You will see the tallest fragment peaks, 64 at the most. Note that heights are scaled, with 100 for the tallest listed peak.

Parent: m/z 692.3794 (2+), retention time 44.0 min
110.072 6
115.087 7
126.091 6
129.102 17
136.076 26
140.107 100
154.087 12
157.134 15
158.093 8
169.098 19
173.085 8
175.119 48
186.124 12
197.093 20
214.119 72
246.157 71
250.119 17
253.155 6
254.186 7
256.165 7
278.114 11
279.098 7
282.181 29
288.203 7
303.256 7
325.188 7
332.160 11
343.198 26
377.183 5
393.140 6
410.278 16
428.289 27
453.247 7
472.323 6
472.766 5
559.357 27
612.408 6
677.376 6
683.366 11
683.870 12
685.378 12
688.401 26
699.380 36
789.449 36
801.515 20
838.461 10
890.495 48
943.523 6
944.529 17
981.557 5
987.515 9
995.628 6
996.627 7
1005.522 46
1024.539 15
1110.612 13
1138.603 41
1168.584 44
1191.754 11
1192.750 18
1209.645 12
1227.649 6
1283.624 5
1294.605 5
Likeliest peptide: SAK[+56.0262]WRPGGIEAR 40%; or something unlisted 60%
Assignments:
- y1-NH3, 158.093
- y1, 175.119
- y2, 246.157
- b3-H2O, 325.188
- b3, 343.198
- p-NH3²⁺, 683.870
- b5, 685.378
- y7, 699.380
- y8-NH3, 838.461
- y9-NH3, 1024.539
- a10, 1110.612
- b10, 1138.603
- b11, 1209.645

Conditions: The sample was sourced from Homo sapiens. Sample details: strain: U2OS; material: cells (histone gel bands from total extract). enzyme=trypsin. For these measurements the instrument was Q Exactive HF and fragmentation was done by HCD.